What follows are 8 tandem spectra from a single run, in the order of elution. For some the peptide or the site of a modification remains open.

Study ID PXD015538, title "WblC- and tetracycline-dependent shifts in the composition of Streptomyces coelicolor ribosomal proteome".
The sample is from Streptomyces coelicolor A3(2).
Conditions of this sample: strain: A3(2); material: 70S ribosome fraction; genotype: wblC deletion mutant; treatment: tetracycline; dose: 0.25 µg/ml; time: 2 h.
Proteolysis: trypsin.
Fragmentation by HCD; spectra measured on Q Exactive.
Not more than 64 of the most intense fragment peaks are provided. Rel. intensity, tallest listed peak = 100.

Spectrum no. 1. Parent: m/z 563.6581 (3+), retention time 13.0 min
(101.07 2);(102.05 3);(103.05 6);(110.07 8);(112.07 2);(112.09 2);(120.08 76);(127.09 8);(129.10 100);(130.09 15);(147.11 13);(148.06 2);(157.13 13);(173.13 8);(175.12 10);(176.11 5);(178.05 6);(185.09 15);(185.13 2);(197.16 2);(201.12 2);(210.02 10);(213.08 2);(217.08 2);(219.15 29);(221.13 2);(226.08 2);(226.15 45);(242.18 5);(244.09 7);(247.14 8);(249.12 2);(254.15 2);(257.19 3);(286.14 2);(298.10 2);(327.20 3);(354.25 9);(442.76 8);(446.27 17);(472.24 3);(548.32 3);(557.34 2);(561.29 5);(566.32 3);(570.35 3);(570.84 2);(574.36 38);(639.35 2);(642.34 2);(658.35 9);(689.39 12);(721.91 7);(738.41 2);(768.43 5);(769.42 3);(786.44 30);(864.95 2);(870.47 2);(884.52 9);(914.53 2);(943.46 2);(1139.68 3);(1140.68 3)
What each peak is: 147.11 y1; 574.36 y5; 689.39 y6; 786.44 y7; 914.53 y8; 1139.68 y10; 570.35 y10^2; 721.91 y13^2; 247.14 b2; 129.10 y1-H2O; 130.09 y1-NH3; 768.43 y7-H2O; 219.15 a2; 327.20 int(TPK); 354.25 int(PKK); 566.32 int(PKKPN[Deamidated]); 112.09 R-NH3 immonium; 120.08 F immonium; 1140.68 y10+i
Best candidate: VFTTTPKKPN[Deamidated]SALRK
Confidence: firm
Calculated monoisotopic mass: 1687.9621 Da | Share of listed intensity explained: 58% | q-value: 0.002

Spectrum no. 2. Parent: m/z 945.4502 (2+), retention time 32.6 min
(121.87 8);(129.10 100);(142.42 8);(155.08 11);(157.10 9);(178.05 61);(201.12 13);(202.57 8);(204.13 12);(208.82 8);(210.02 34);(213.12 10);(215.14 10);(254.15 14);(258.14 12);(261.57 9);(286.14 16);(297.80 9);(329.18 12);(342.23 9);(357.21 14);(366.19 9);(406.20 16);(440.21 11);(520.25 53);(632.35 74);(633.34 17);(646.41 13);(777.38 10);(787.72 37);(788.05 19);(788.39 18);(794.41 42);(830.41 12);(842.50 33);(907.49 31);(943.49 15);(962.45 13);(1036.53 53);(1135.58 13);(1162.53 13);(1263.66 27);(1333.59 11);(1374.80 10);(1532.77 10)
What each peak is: 204.13 y2; 406.20 y3; 520.25 y4; 633.34 y5; 962.45 y8; 1162.53 y10; 1333.59 y12; 329.18 b4; 129.10 y1-H2O; 155.08 b2-H2O; 254.15 b3-H2O; 440.21 b5-H2O
Best candidate: ATVGEVGNAEQSNINW[Oxidation]GK
Confidence: tentative

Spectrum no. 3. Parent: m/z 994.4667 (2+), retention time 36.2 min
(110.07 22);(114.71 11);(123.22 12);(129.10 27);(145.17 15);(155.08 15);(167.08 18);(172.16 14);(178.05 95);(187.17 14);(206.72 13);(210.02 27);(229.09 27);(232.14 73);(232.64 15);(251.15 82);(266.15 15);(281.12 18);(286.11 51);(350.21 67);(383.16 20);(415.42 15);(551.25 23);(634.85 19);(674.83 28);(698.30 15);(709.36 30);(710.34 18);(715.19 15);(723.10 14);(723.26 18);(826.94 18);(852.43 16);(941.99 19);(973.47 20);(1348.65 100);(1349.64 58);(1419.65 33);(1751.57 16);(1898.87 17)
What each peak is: 232.14 y2; 709.36 y6; 1348.65 y13; 674.83 y13^2; 710.34 y14^2; 229.09 b3; 286.11 b4; 383.16 b5; 551.25 b7-H2O
Best candidate: [Carbamyl]-GAGGPSVAPGAEAVDKAYDGR
Confidence: tentative

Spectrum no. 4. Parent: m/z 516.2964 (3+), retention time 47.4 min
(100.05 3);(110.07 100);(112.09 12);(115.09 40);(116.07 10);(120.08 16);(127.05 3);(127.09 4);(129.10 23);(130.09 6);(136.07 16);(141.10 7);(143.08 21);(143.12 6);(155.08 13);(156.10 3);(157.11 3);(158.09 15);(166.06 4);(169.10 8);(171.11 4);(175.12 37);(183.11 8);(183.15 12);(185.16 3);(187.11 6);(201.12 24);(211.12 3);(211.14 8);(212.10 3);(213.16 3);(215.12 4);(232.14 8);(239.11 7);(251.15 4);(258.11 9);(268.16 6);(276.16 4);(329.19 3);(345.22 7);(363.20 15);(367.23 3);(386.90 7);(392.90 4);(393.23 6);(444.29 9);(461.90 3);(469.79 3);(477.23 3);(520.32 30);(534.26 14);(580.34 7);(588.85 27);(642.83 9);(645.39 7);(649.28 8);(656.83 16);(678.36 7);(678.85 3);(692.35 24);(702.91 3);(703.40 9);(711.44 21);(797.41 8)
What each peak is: 175.12 y1; 232.14 y2; 345.22 y3; 444.29 y4; 711.44 y7; 469.79 y9^2; 520.32 y10^2; 588.85 y11^2; 392.90 y11^3; 645.39 y12^2; 702.91 y13^2; 143.08 b1; 258.11 b2; 157.11 y1-H2O; 158.09 y1-NH3; 215.12 y2-NH3; 580.34 y11-NH3^2; 115.09 a1; 127.09 int(PG-CO); 143.12 int(GI-CO); 155.08 int(PG); 171.11 int(GI); 185.16 int(IV-CO); 211.12 int(HT-CO); 213.16 int(IV); 239.11 int(HT); 251.15 int(IH); 268.16 int(PGI); 329.19 int(TAR); 367.23 int(PGIV); 110.07 H immonium; 112.09 R-NH3 immonium
Best candidate: [Carbamyl]-VDIHTARPGIVIGR
Confidence: good
Calculated monoisotopic mass: 1545.8740 Da | Share of listed intensity explained: 59% | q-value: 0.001

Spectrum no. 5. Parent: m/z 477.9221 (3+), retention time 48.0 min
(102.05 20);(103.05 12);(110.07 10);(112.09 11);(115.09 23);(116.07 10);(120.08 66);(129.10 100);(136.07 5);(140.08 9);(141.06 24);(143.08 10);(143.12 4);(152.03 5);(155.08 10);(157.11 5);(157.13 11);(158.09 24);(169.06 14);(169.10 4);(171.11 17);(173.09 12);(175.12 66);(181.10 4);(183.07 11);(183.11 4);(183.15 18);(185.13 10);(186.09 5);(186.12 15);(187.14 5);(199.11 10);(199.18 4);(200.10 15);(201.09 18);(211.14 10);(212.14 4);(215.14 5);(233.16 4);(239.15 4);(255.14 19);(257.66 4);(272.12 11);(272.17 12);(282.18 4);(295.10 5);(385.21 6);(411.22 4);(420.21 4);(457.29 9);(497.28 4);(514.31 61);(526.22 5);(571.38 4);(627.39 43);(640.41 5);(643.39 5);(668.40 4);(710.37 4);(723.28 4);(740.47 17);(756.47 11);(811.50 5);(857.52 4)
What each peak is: 175.12 y1; 272.17 y2; 157.11 y1-H2O; 158.09 y1-NH3; 255.14 y2-NH3; 183.11 b2-NH3; 102.05 E immonium; 112.09 R-NH3 immonium; 120.08 F immonium
Best candidate: KAAKPQFMGAEPR as its M+1 isotope
Confidence: speculative

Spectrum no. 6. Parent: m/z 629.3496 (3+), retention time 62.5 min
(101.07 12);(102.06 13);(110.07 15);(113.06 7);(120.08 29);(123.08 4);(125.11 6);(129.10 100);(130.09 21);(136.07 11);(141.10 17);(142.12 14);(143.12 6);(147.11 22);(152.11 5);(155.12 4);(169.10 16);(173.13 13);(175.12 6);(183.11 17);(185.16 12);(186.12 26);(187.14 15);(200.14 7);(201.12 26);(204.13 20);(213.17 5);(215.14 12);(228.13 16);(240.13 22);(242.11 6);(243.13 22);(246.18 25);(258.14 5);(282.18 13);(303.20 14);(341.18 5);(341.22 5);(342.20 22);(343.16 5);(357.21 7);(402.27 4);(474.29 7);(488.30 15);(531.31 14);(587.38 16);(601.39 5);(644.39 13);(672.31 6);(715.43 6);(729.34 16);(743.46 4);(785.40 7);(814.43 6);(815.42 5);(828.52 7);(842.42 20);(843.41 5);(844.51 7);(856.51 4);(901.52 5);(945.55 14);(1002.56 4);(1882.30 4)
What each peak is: 147.11 y1; 246.18 y2; 173.13 y3^2; 474.29 y4; 587.38 y5; 844.51 y8; 945.55 y9; 672.31 b5; 729.34 b6; 842.42 b7; 129.10 y1-H2O; 130.09 y1-NH3; 282.18 b2-NH3; 141.10 b2-H2O^2; 143.12 a1; 814.43 a7; 240.13 int(VTG-H2O); 258.14 int(VTG); 342.20 int(VIE); 102.06 E immonium
Best candidate: [Carbamidomethyl]-IKEEDGIVTGTVIEVVK
Confidence: tentative
Runners-up: IK[Carbamidomethyl]EEDGIVTGTVIEVVK, speculative
The doubt is over which residue is modified.

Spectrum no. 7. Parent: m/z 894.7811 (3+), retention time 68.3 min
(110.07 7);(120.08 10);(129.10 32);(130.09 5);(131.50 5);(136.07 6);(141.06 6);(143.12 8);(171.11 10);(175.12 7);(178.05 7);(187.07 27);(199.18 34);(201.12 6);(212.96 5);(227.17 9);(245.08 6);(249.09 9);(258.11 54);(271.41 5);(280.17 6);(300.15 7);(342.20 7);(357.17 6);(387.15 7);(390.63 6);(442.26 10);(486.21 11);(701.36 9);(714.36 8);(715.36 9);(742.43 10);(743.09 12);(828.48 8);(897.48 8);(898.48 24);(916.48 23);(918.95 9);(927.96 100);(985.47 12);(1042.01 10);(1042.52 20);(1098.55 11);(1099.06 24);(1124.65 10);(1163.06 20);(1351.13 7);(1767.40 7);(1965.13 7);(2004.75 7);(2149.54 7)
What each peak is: 175.12 y1; 701.36 y7; 714.36 y13^2; 927.96 y17^2; 985.47 y18^2; 1042.01 y19^2; 1098.55 y20^2; 1163.06 y21^2; 187.07 b2; 258.11 b3; 357.17 b4; 486.21 b5; 918.95 y17-H2O^2; 143.12 int(AV-CO); 171.11 int(AV); 199.18 int(IL-CO); 227.17 int(IL); 300.15 int(AVE); 342.20 int(VEI); 120.08 F immonium; 1042.52 y19^2+i
Best candidate: ADAVEILDPSKDRIEAPC[Carbamidomethyl]PFAGPGR as its M+1 isotope
Confidence: good
Calculated monoisotopic mass: 2680.3279 Da | Share of listed intensity explained: 57% | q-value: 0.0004

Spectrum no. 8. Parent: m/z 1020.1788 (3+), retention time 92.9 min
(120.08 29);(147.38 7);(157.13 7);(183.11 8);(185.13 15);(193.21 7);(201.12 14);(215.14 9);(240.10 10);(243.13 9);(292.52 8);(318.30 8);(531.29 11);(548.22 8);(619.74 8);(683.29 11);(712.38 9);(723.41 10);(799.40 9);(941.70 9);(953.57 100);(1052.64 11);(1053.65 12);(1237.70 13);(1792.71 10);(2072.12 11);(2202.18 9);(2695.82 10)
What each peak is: 531.29 y5; 953.57 y9; 1052.64 y10; 1237.70 y12; 120.08 F immonium; 1053.65 y10+i
Best candidate: AASSGM[Oxidation]SPDQFAQAVVEQGQVPLLVGEVAR as its M+1 isotope
Confidence: tentative